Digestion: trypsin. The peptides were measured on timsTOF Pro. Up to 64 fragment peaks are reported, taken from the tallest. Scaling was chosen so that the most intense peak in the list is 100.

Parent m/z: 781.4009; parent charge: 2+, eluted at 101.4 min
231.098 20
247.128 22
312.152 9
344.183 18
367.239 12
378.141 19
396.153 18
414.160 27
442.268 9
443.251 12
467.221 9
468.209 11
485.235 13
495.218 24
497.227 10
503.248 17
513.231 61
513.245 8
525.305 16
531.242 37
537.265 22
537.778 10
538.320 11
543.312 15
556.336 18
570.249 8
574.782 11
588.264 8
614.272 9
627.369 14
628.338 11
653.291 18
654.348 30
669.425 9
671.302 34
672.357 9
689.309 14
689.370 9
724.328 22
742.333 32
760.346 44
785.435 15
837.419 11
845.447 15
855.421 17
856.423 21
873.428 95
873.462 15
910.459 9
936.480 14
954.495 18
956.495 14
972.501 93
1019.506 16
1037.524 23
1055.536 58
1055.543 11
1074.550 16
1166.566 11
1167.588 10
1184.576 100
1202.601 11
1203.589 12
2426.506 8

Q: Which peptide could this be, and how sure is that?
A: {"EGGSTVGTALVTELLD": "99%"}

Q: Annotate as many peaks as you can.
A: b13-H2O (1184.58), b10 (873.43), b11 (972.50), b6-H2O (513.23), b12-H2O (1055.54), b9 (760.35), b6 (531.24), b8-H2O (671.30), b9-H2O (742.33), b5-H2O (414.16), y2 (247.13), TE internal (231.10), b11-H2O (954.50), TEL internal (344.18), a6 (503.25), b10-H2O (855.42), b8 (689.31), LVTE internal (443.25), b13 (1202.60), y6 (689.37), b7-H2O (570.25), b7 (588.26)

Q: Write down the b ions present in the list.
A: b6, b7, b8, b9, b10, b11 and b13.

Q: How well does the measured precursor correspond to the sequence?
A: Error in ppm: -0.7 (calculated m/z 781.4014).